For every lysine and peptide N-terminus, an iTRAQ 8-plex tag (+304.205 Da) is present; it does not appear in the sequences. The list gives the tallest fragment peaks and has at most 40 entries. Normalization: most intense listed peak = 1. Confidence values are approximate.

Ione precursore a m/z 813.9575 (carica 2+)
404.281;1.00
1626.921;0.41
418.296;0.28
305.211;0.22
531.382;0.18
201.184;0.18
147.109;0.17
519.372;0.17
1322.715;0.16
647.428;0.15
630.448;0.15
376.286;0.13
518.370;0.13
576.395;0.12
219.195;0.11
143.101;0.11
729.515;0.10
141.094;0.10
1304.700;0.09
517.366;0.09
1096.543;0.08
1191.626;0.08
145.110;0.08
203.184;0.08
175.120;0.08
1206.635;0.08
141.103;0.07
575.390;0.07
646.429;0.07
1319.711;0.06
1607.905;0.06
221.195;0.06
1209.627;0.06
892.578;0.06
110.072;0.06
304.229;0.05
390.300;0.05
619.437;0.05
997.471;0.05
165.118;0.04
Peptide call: LLVHQRM(ox)H(ox)TR, 0.15; LLVH(ox)QRM(ox)HTR, 0.15
Assignments, taking the likeliest candidate:
imm(H) 110.072
y1 175.120
intact tag 305.211
a1 390.300
b1 418.296
b2 531.382
b3 630.448
y7 997.471
y8 1096.543
y9-H2O 1191.626
y9 1209.627
prec 1626.921

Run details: Material from Homo sapiens was analysed. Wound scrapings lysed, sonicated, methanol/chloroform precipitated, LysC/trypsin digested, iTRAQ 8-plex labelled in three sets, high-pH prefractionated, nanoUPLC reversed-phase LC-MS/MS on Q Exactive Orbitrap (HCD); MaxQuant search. Experimental condition: material: wound scraping; clinical group: neuropathic diabetic foot ulcer. Peptides were produced with trypsin as the protease. Instrument = Q Exactive. Multiply charged fragments may be listed at their singly charged m/z, since the data were charge-deconvoluted.